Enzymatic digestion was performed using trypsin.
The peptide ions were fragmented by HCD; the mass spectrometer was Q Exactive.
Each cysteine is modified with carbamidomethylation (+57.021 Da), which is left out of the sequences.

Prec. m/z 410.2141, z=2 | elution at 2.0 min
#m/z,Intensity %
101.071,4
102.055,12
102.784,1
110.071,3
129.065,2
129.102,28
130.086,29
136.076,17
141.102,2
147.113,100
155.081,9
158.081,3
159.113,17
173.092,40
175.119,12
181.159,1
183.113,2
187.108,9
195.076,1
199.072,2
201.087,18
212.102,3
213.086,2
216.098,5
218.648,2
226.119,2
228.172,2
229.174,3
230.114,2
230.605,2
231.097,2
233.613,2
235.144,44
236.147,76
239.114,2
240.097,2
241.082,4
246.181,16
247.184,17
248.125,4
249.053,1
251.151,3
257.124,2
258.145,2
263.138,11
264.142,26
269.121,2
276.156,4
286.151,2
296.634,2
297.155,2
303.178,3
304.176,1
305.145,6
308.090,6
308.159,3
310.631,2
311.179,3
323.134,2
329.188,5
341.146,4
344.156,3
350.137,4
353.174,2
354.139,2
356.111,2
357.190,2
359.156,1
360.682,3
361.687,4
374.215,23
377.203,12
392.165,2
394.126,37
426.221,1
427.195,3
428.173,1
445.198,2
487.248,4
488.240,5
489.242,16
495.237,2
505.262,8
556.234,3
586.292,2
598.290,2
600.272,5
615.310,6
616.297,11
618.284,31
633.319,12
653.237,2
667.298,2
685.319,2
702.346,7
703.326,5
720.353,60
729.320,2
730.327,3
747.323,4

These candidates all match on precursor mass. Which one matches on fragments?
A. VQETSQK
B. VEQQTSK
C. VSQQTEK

VSQQTEK, listed as C. b and y ions matched in the spectrum: 3 for A, 4 for B and 8 for C.

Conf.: very high, 99%
Identified fragments:
m/z 147.113: y1
m/z 276.156: y2
m/z 377.203: y3
m/z 505.262: y4
m/z 633.319: y5
m/z 720.353: y6
m/z 360.682: y6²⁺
m/z 187.108: b2
m/z 129.102: y1-H2O
m/z 130.086: y1-NH3
m/z 258.145: y2-H2O
m/z 487.248: y4-H2O
m/z 488.240: y4-NH3
m/z 615.310: y5-H2O
m/z 616.297: y5-NH3
m/z 308.159: y5-H2O²⁺
m/z 702.346: y6-H2O
m/z 703.326: y6-NH3
m/z 297.155: b3-H2O
m/z 159.113: a2
m/z 341.146: internal-QTE-H2O
m/z 344.156: internal-SQQ
m/z 359.156: internal-QTE
m/z 101.071: Imm-Q
m/z 102.055: Imm-E